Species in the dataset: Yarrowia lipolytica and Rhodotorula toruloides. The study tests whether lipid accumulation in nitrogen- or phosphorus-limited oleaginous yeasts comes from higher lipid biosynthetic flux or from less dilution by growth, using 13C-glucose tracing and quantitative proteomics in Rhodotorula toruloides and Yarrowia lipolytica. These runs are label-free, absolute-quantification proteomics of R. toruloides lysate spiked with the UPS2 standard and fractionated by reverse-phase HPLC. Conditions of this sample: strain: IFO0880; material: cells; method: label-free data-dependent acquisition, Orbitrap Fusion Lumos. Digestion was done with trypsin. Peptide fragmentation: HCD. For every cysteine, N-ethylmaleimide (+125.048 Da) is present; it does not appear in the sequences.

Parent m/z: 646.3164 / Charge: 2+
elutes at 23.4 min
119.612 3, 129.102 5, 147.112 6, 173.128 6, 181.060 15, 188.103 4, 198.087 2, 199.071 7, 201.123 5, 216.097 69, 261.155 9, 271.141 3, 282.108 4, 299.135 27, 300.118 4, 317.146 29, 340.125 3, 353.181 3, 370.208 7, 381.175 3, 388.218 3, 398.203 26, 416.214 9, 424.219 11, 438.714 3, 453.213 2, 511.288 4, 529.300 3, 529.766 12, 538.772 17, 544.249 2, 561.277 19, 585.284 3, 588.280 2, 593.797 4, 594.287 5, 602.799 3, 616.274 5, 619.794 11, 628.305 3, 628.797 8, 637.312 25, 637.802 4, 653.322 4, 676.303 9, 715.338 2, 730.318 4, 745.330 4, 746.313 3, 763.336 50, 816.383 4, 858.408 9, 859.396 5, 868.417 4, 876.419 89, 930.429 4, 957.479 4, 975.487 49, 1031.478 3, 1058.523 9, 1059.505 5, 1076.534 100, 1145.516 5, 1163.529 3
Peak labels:
147.112	y1
261.155	y2
424.219	y3
561.277	y4
676.303	y5
763.336	y6
876.419	y7
438.714	y7++
975.487	y8
1076.534	y9
538.772	y9++
602.799	y10++
216.097	b2
317.146	b3
416.214	b4
529.300	b5
868.417	b8
1031.478	b9
1145.516	b10
129.102	y1-H2O
544.249	y4-NH3
745.330	y6-H2O
746.313	y6-NH3
858.408	y7-H2O
859.396	y7-NH3
957.479	y8-H2O
1058.523	y9-H2O
1059.505	y9-NH3
529.766	y9-H2O++
593.797	y10-H2O++
594.287	y10-NH3++
198.087	b2-H2O
199.071	b2-NH3
299.135	b3-H2O
300.118	b3-NH3
398.203	b4-H2O
511.288	b5-H2O
188.103	a2
388.218	a4
637.312	precursor-H2O++
637.802	precursor-NH3++
173.128	int. TV-CO
201.123	int. TV
340.125	int. SDH
Top candidate: SQTVLSDHYNK
Posterior probability: 0.99
Runners-up: none in contention
Modifications: none
Chemical formula: C55H86N16O20
Monoisotopic mass: 1290.6204 Da
Mass error: -1.7 ppm
Bond coverage: 10 of 10